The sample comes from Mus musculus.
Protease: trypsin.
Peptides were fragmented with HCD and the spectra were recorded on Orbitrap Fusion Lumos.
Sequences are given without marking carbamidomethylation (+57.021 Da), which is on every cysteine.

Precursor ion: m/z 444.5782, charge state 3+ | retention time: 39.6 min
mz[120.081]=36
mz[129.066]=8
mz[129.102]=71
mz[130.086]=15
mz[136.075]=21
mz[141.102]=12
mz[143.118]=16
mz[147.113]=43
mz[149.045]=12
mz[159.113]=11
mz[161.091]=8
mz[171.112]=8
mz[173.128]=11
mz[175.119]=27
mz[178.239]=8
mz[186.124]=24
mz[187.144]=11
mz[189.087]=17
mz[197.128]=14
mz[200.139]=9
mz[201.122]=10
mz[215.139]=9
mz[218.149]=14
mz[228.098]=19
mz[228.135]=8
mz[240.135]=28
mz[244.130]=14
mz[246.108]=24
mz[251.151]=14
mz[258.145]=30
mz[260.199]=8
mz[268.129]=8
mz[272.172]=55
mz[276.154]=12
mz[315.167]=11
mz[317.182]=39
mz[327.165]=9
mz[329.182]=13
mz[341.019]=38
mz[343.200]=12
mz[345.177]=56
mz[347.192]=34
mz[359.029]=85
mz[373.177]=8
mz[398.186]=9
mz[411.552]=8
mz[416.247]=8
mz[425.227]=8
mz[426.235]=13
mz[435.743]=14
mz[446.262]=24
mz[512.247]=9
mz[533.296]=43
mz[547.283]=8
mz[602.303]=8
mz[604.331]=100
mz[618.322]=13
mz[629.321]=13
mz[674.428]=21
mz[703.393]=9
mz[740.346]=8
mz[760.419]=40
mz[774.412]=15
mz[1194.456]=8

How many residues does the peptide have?
14 residues in total.

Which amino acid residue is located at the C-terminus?
Lysine (K).

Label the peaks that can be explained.
129.10 [y1-H2O] | 130.09 [y1-NH3] | 143.12 [VA-CO internal] | 147.11 [y1] | 161.09 [a2] | 171.11 [VA internal] | 189.09 [b2] | 200.14 [VQ-CO internal] | 228.10 [b3-H2O] | 228.14 [VQ internal] | 244.13 [SGV internal] | 246.11 [b3] | 258.15 [y2-H2O] | 276.15 [y2] | 315.17 [GVAS internal] | 317.18 [a4] | 327.17 [b4-H2O] | 329.18 [y3-H2O] | 343.20 [y7-H2O++] | 345.18 [b4] | 347.19 [y3] | 426.24 [b5-H2O] | 435.74 [y9-H2O++] | 446.26 [y4] | 533.30 [y5] | 604.33 [y6] | 629.32 [b7] | 703.39 [y7] | 760.42 [y8]

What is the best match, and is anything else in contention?
TSGVVQGVASVAEK
How sure: 0.99

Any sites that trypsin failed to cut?
Missed cleavages: none.